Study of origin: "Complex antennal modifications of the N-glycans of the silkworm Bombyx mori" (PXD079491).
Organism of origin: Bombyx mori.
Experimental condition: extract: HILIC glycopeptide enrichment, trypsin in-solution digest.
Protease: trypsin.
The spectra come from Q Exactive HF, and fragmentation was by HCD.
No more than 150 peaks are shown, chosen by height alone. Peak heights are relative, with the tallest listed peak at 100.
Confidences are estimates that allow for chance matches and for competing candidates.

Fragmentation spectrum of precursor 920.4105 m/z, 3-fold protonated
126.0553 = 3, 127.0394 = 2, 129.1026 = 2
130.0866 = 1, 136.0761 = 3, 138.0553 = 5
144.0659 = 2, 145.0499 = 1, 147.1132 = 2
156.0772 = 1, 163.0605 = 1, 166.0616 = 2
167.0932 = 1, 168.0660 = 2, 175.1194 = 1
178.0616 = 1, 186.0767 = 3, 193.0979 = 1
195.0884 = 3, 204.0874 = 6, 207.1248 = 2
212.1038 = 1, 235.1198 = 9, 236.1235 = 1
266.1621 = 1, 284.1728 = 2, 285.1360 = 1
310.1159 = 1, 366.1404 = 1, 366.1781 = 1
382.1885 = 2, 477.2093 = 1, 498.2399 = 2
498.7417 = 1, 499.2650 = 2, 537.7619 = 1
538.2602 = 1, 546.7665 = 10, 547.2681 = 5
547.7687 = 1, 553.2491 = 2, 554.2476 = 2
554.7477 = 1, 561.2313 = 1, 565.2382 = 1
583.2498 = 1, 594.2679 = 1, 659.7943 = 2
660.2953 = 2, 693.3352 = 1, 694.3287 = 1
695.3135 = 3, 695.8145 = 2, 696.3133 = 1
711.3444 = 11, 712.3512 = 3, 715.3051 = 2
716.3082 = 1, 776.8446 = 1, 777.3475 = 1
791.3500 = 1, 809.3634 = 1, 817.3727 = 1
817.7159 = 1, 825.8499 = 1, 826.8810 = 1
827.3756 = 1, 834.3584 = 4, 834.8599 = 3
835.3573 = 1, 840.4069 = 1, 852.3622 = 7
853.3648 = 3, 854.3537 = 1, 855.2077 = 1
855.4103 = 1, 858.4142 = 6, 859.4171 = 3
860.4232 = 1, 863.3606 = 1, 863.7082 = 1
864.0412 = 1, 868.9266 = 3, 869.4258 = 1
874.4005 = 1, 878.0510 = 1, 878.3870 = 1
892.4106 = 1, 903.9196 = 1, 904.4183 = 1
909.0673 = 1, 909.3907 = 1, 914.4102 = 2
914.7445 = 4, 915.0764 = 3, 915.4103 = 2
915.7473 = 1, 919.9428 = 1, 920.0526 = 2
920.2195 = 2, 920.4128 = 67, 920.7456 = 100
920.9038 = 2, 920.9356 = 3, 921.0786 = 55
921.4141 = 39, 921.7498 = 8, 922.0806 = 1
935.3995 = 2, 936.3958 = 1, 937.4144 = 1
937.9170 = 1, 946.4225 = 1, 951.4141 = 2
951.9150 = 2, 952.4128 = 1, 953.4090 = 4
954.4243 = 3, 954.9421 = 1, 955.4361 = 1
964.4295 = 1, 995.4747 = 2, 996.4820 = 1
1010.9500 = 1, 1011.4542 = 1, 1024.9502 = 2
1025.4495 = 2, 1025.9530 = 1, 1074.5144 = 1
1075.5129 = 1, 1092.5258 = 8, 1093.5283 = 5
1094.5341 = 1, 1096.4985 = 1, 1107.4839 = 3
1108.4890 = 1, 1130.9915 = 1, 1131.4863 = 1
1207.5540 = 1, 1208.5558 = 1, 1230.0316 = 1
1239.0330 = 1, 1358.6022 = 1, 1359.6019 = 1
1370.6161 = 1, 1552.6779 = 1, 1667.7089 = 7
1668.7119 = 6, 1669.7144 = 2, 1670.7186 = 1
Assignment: GHDSRPSDTPGPNAYDPHFPDNTHK, 0.99
Theoretical neutral mass: 2758.2120 Da; Precursor error: -0.9 ppm; Intensity explained: 84%; Cleavages seen: 16 of 24; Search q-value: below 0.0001
Fragment annotation:
* 129.10 = y1-H2O
* 130.09 = y1-NH3
* 136.08 = Y immonium
* 147.11 = y1
* 167.09 = a2
* 195.09 = b2
* 207.12 = int PH-CO
* 212.10 = int PN
* 235.12 = int PH
* 236.12 = int PH isotope
* 266.16 = y2-H2O
* 284.17 = y2
* 285.14 = int HF
* 310.12 = b3
* 366.18 = int PGPN
* 382.19 = int PHF
* 477.21 = b9^2+
* 498.24 = y8^2+
* 498.74 = y8^2+ isotope
* 499.27 = y4
* 537.76 = y9-H2O^2+
* 538.26 = y9-H2O^2+ isotope
* 546.77 = y9^2+
* 547.27 = y9^2+ isotope
* 547.77 = y9^2+ 2nd isotope
* 553.25 = b5
* 554.25 = b11^2+
* 554.75 = b11^2+ isotope
* 561.23 = int PNAYD
* 565.24 = int PDNTH
* 594.27 = int PHFPD
* 659.79 = b13^2+
* 660.30 = b13^2+ isotope
* 693.34 = y6-H2O
* 695.31 = b14^2+
* 695.81 = b14^2+ isotope
* 696.31 = b14^2+ 2nd isotope
* 711.34 = y6
* 712.35 = y6 isotope
* 776.84 = b15^2+
* 777.35 = b15^2+ isotope
* 817.37 = y22^3+
* 825.85 = b16-NH3^2+
* 826.88 = y14^2+
* 827.38 = y14^2+ isotope
* 834.36 = b16^2+
* 834.86 = b16^2+ isotope
* 835.36 = b16^2+ 2nd isotope
* 840.41 = y7-H2O
* 852.36 = b8
* 853.36 = b8 isotope
* 858.41 = y7
* 859.42 = y7 isotope
* 860.42 = y7 2nd isotope
* 903.92 = y16^2+
* 904.42 = y16^2+ isotope
* 914.41 = precursor-H2O^3+
* 914.74 = precursor-NH3^3+
* 915.08 = precursor-NH3^3+ isotope
* 915.41 = precursor-NH3^3+ 2nd isotope
* 915.75 = precursor-NH3^3+ 3rd isotope
* 920.41 = precursor^3+
* 920.75 = precursor^3+ isotope
* 921.08 = precursor^3+ 2nd isotope
* 921.41 = precursor^3+ 3rd isotope
* 935.40 = b9-H2O
* 936.40 = b9-H2O isotope
* 951.41 = b18^2+
* 951.92 = b18^2+ isotope
* 952.41 = b18^2+ 2nd isotope
* 953.41 = b9
* 995.47 = y8
* 996.48 = y8 isotope
* 1024.95 = b19^2+
* 1025.45 = b19^2+ isotope
* 1025.95 = b19^2+ 2nd isotope
* 1074.51 = y9-H2O
* 1075.51 = y9-H2O isotope
* 1092.53 = y9
* 1093.53 = y9 isotope
* 1094.53 = y9 2nd isotope
* 1107.48 = b11
* 1108.49 = b11 isotope
* 1130.99 = b21^2+
* 1131.49 = b21^2+ isotope
* 1207.55 = y10
* 1208.56 = y10 isotope
* 1230.03 = b23-NH3^2+
* 1370.62 = y11
* 1552.68 = b15
* 1667.71 = b16
* 1668.71 = b16 isotope
* 1669.71 = b16 2nd isotope
* 1670.72 = b16 3rd isotope